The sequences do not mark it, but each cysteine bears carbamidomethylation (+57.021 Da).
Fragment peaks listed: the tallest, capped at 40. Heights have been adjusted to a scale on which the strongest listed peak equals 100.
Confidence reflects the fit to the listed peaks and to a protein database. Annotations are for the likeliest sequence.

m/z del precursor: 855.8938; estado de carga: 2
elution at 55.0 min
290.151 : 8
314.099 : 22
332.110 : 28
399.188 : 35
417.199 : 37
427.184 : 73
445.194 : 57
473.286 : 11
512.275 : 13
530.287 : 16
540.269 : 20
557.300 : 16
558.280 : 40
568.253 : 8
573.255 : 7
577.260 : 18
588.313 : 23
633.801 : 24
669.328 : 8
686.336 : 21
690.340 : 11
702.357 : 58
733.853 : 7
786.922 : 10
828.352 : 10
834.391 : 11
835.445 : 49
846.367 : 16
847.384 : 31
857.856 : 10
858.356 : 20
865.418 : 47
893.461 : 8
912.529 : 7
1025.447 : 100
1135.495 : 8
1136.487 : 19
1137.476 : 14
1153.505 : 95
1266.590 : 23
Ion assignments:
- 314.10: b3-H2O
- 332.11: b3
- 417.20: a4
- 427.18: b4-H2O
- 445.19: b4
- 473.29: y4
- 530.29: a5
- 540.27: b5-H2O
- 558.28: b5
- 568.25: y9-H2O^2
- 577.26: y9^2
- 588.31: y5
- 633.80: y10^2
- 686.34: b6
- 690.34: y11^2
- 702.36: y6
- 733.85: y12^2
- 828.35: b7-H2O
- 846.37: b7
- 847.38: parent-NH3^2
- 865.42: y7
- 1025.45: y8
- 1135.50: y9-H2O
- 1136.49: y9-NH3
- 1153.51: y9
- 1266.59: y10
Plausible peptides:
1. EDSLIQCYNDLNAR [99%]
Monoisotopic mass: 1709.7679 Da
Matched intensity: 79%
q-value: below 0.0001
Protein: Mitochondria-eating protein (EDS130_LOCUS33755, A0A813PGP0)
Measured neutral mass: 1709.773 Da
Residues the ladder does not order: E1-D2, L11-R14

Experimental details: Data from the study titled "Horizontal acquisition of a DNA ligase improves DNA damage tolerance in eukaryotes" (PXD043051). Sample origin: Adineta vaga. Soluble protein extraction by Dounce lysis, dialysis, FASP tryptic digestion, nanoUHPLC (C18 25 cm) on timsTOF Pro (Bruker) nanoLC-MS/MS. Sample details: material: whole animal soluble protein extract. The protease here was trypsin. Instrument used: timsTOF Pro.